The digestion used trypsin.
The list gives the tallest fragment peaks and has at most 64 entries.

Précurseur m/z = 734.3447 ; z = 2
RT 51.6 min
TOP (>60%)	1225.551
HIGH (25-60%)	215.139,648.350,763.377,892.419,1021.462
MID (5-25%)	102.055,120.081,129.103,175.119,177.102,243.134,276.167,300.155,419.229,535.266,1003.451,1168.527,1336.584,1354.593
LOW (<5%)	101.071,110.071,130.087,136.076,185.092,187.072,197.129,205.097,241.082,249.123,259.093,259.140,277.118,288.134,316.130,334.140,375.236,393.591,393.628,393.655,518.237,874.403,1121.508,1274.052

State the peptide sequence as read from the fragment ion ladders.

Neutral mass 1466.675 Da (precursor m/z 734.3447, 2+).

We read the y series from the C-terminus, starting from water plus a proton (19.018):
y1 175.119: +156.101 = R
y2 276.167: +101.048 = T
y3 375.236: +99.069 = V
y4 535.266: +160.030 = C(+57.02)
y5 648.350: +113.084 = L/I
y6 763.377: +115.027 = D
y7 892.419: +129.042 = E
y8 1021.462: +129.043 = E
y9 1168.527: +147.065 = F
y10 1225.551: +57.024 = G
y11 1354.593: +129.042 = E
From the last y ion up to MH+: 113.09 = L/I

b ladder, read from the N-terminal end, beginning with a proton (1.007):
b2 243.134: +242.127 = a mass that would fit E + L/I, or K + N
b3 300.155: +57.021 = G

Peptide matched to the spectrum: IEGFEEDLC(+57.02)VTR, computed mass 1466.671 Da. Telling L from I takes more than these masses.

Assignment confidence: high
Labelled peaks: 1225.551: y10 | 1021.462: y8 | 892.419: y7 | 648.350: y5 | 215.139: a2 | 763.377: y6 | 120.081: F immonium | 243.134: b2 | 1354.593: y11 | 1168.527: y9 | 300.155: b3 | 535.266: y4 | 1003.451: y8-H2O | 177.102: GF-CO internal | 175.119: y1 | 1336.584: y11-H2O | 102.055: E immonium | 276.167: y2 | 277.118: FE internal | 375.236: y3 | 205.097: GF internal | 259.093: EE internal | 334.140: EGF internal | 187.072: EG internal | 874.403: y7-H2O | 259.140: y2-NH3 | 249.123: FE-CO internal | 316.130: EGF-H2O internal | 241.082: EE-H2O internal | 518.237: y4-NH3